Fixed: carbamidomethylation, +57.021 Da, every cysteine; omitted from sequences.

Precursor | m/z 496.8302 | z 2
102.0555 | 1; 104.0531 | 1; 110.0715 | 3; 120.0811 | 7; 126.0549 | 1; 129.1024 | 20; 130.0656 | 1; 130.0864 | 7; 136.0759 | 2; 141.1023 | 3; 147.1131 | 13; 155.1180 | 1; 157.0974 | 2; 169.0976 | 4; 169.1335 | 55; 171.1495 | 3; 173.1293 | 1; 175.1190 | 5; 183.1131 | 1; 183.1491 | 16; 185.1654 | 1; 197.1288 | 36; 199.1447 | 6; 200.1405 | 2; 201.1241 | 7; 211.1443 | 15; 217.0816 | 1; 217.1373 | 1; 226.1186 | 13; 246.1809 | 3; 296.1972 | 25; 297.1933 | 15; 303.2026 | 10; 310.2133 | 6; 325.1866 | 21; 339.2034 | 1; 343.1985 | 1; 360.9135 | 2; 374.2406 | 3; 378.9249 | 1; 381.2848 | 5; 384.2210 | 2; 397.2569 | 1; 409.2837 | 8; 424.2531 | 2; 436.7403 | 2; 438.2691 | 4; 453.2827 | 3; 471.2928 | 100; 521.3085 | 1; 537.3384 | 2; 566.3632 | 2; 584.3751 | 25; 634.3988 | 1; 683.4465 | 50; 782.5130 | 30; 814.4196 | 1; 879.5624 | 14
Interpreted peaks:
mz,ion
147.1131,y1+ +K
246.1809,y2+ +V
303.2026,y3+ +G
374.2406,y4+ +A
471.2928,y5+ +P
584.3751,y6+ +I
683.4465,y7+ +V
782.5130,y8+ +V
879.5624,y9+ +P
211.1443,b2+ +LP
310.2133,b3+ +V
409.2837,b4+ +V
129.1024,y1-H2O+
130.0864,y1-NH3+
183.1491,a2+
381.2848,a4+
141.1023,int(PA-CO)
157.0974,int(GV)
169.0976,int(PA)
169.1335,int(PV-CO)
171.1495,int(VV-CO)
197.1288,int(PV)
199.1447,int(VV)
226.1186,int(PAG)
296.1972,int(PVV)
325.1866,int(PAGV)
339.2034,int(IPAG)
Leading candidate: LPVVIPAGVK
Match confidence: 0.99
Formula: C48H85N11O11
Explained intensity: 86%
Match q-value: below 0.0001
Source protein: Large ribosomal subunit protein uL6 (rplF, A0A0B7H039)
Position in protein: 7-16

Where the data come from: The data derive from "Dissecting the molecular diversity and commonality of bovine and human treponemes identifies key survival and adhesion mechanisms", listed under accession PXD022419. The sample: material: cell pellet. Digestion was done with trypsin. Measurements were performed with Q Exactive as the instrument.